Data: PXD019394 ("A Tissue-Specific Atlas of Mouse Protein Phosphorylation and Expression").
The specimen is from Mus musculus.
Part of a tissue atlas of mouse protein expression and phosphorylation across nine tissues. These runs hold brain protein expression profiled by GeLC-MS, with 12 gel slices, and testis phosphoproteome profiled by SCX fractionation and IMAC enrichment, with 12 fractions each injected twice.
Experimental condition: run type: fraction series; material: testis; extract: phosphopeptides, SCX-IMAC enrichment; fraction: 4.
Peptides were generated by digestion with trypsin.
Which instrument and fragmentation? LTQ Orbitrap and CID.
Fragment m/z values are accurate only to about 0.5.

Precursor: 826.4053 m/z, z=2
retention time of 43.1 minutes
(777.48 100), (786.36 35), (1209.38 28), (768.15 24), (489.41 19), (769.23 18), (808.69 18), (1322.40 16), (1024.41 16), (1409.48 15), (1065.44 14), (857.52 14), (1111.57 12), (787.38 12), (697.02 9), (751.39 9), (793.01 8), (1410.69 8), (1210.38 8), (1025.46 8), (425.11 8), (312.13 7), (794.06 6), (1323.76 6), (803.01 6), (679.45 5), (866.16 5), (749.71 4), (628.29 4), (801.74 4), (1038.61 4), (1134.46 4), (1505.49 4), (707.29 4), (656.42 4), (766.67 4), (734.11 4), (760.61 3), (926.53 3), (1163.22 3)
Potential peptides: {"NQSLGQS(+79.97)APSLTAGLK": "95%", "NQSLGQSAPS(+79.97)LTAGLK": "5%"}
The doubt is over which residue is modified.
Modifications: phosphorylation on S7
Molecular formula: C66H115N20O27P
Calculated mass: 1650.7978 Da
Precursor mass error: -1.1 ppm
Bond coverage: 8 of 15
Taxon: Mus musculus
Neutral mass: 1650.796 Da
Marked peaks under the best match: y5 at 489.41, y8 at 786.36, y9 at 857.52, y10 at 1024.41, y12 at 1209.38, y13 at 1322.40, y14 at 1409.48, b6 at 628.29, b8 at 866.16, b11 at 1163.22, b15 at 1505.49, y10-98 at 926.53, y11-18 at 1134.46, y12-98 at 1111.57, y14-98(2+) at 656.42, b3-18 at 312.13, b4-18 at 425.11, b8-98 at 768.15, b11-98 at 1065.44, prec-98(2+) at 777.48, y8 iso1 at 787.38, y10 iso1 at 1025.46, y12 iso1 at 1210.38